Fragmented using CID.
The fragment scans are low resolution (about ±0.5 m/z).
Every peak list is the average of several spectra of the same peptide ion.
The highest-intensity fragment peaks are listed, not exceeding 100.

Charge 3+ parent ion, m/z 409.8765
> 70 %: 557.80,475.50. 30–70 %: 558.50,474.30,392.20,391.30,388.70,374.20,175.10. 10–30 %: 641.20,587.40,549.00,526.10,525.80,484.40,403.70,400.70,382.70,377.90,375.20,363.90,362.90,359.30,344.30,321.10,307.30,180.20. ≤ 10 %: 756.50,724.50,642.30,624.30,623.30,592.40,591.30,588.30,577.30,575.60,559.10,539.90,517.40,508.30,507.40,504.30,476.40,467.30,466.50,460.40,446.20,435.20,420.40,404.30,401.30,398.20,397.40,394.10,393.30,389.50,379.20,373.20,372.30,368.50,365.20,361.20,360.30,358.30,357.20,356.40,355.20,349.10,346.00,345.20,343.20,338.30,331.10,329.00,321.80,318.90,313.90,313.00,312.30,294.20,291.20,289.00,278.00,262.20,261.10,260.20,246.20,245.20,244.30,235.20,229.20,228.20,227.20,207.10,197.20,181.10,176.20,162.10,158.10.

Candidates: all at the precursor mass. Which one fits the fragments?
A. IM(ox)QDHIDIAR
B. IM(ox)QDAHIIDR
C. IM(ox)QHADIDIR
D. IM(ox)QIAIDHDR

(A)
Number of matched b and y ions: 19 for A, 12 for B, 9 for C and 7 for D.

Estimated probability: 0.99
Identified fragments:
  175.10 y1 +R
  359.30 y3 +IA
  180.20 y3²⁺
  474.30 y4 +D
  587.40 y5 +I
  724.50 y6 +H
  362.90 y6²⁺
  484.40 y8²⁺ +QD
  557.80 y9²⁺ +M(ox)
  261.10 b2 +IM(ox)
  504.30 b4 +QD
  641.20 b5 +H
  321.10 b5²⁺
  377.90 b6²⁺ +I
  549.00 y9-H2O²⁺
  360.30 y3 M+1
  588.30 y5 M+1
  642.30 b5 M+1